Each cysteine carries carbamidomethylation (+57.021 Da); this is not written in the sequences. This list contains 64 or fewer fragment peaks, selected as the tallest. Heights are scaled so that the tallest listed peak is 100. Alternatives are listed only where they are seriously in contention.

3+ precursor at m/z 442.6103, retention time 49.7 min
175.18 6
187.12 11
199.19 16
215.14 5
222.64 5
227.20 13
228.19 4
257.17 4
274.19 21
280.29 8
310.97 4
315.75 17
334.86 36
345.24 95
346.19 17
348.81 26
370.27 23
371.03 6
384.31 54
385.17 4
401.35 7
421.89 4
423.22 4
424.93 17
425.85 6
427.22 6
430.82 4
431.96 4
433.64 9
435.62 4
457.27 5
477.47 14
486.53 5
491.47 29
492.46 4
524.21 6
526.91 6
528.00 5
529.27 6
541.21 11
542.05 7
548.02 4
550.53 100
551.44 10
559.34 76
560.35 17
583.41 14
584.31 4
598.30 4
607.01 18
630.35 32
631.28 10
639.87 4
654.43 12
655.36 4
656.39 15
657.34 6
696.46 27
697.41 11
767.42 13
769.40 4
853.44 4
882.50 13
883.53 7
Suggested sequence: LLKPMIADVAVR
Assignment confidence: 99%
Modifications: none
Theoretical neutral mass: 1324.7901 Da
Precursor mass error: +14.3 ppm
Share of listed intensity explained: 68%
Bonds covered: 9 of 11
Neutral mass: 1324.809 Da
Fragment assignments: 175.18 is y1, 199.19 is a2, 222.64 is y4 2+, 227.20 is b2, 257.17 is y2-NH3, 274.19 is y2, 315.75 is y6 2+, 345.24 is y3, 348.81 is b6 2+, 384.31 is b7 2+, 477.47 is y9-H2O 2+, 491.47 is b9 2+, 526.91 is b10 2+, 550.53 is y10 2+, 559.34 is y5, 560.35 is y5 13C, 583.41 is b5, 584.31 is b5 13C, 607.01 is y11 2+, 630.35 is y6, 631.28 is y6 13C, 696.46 is b6, 697.41 is b6 13C, 767.42 is b7, 882.50 is b8, 883.53 is b8 13C

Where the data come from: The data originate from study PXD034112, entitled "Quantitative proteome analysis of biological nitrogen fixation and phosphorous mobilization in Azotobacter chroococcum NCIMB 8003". Sample conditions: organism: Azotobacter chroococcum; strain: NCIMB 8003; material: cells. For digestion, trypsin was used. The fragmentation method was CID, and the measurements were made on Orbitrap Fusion. MS2 resolution: low (0.5 m/z tolerance).